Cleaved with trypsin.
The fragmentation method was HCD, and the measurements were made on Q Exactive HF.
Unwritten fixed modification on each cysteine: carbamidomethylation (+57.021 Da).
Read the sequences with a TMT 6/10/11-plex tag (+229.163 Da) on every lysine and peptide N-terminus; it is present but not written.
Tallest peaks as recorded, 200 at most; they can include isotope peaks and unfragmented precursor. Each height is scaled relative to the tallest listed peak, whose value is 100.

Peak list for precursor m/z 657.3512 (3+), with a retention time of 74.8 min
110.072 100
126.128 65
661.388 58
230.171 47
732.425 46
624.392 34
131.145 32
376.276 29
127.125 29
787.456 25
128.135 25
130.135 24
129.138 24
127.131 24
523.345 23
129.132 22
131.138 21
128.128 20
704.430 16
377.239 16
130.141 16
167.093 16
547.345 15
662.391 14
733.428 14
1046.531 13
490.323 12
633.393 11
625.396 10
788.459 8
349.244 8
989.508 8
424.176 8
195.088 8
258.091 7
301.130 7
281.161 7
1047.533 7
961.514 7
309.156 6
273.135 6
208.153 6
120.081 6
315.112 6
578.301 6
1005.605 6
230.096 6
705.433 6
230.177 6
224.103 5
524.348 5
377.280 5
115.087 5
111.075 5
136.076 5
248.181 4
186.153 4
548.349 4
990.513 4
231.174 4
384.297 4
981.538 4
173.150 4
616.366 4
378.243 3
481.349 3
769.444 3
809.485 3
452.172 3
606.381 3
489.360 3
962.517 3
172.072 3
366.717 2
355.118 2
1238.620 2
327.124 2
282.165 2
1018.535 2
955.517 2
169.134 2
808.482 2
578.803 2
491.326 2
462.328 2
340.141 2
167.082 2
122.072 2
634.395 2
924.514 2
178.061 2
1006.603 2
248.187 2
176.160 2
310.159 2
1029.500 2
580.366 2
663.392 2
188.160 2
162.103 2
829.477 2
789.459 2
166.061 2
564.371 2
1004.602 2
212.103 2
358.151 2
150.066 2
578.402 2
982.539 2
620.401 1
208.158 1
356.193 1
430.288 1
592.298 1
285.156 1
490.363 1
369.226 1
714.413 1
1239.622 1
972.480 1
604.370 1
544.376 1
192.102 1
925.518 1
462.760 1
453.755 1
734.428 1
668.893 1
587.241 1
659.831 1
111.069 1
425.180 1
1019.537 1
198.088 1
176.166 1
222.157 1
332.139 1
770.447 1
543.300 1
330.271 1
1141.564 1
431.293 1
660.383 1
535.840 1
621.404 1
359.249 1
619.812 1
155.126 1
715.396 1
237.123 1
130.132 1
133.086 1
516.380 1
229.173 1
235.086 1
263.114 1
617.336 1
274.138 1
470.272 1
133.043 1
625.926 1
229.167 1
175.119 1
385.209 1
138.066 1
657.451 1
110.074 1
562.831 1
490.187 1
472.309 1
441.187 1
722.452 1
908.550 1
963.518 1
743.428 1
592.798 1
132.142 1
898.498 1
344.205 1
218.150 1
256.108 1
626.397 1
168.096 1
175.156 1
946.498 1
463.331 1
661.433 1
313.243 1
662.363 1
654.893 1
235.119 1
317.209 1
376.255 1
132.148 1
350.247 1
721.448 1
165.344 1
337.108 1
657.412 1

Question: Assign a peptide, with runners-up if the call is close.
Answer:
1. FLGNAPCGHYTFK (almost certain, 99%)

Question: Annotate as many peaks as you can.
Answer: immonium H at 110.07 | immonium H+i at 111.08 | immonium F at 120.08 | reporter ion at 126.13 | reporter ion at 127.13 | reporter ion at 127.13 | reporter ion at 128.13 | reporter ion at 128.14 | reporter ion at 129.13 | reporter ion at 129.14 | reporter ion at 130.13 | reporter ion at 130.14 | reporter ion at 130.14 | reporter ion at 131.14 | reporter ion at 131.15 | reporter ion+i at 132.14 | reporter ion+i at 132.15 | immonium C(cam) at 133.04 | immonium Y at 136.08 | int GH-CO at 167.09 | int GH-CO+i at 168.10 | int GN at 172.07 | int GH at 195.09 | int PC-CO at 230.10 | whole tag at 230.17 | whole tag+i at 231.17 | int PC at 258.09 | int HY-CO at 273.14 | int HY-CO+i at 274.14 | int LGN at 285.16 | int HY at 301.13 | int PCG at 315.11 | a1 at 349.24 | a1+i at 350.25 | int CGH at 355.12 | int LGNA at 356.19 | int GHY at 358.15 | y1-NH3 at 359.25 | y1 at 376.28 | b1 at 377.24 | y1+i at 377.28 | b1+i at 378.24 | int PCGH at 452.17 | y5-H2O^2 at 453.76 | a2 at 462.33 | y5^2 at 462.76 | a2+i at 463.33 | b2-H2O at 472.31 | b2 at 490.32 | b2+i at 491.33 | y2 at 523.35 | y2+i at 524.35 | b3 at 547.35 | b3+i at 548.35 | b9^2 at 592.30 | b9^2+i at 592.80 | y3-H2O at 606.38 | y8^2 at 619.81 | y3 at 624.39 | y3+i at 625.40 | y3+2i at 626.40 | a4 at 633.39 | a4+i at 634.40 | b4 at 661.39 | b4+i at 662.39 | b4+2i at 663.39 | a5 at 704.43 | a5+i at 705.43 | b5-H2O at 714.41 | b5-NH3 at 715.40 | b5 at 732.43 | b5+i at 733.43 | b5+2i at 734.43 | y4-H2O at 769.44 | y4-H2O+i at 770.45 | y4 at 787.46 | y4+i at 788.46 | y4+2i at 789.46 | b6 at 829.48 | y5 at 924.51 | y5+i at 925.52 | a7 at 961.51 | a7+i at 962.52 | a7+2i at 963.52 | b7-NH3 at 972.48 | y6 at 981.54 | y6+i at 982.54 | b7 at 989.51 | b7+i at 990.51 | a8 at 1018.54 | a8+i at 1019.54 | b8-NH3 at 1029.50 | b8 at 1046.53 | b8+i at 1047.53 | y7 at 1141.56 | y8 at 1238.62 | y8+i at 1239.62

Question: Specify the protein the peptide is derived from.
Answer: Large ribosomal subunit protein mL46 (MRPL46, Q9H2W6), residues 204 to 216.

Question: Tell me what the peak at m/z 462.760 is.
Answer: m/z 462.760 = y5^2; the last 5 residues (HYTFK), charge 2+.

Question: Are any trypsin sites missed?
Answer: Count: 0.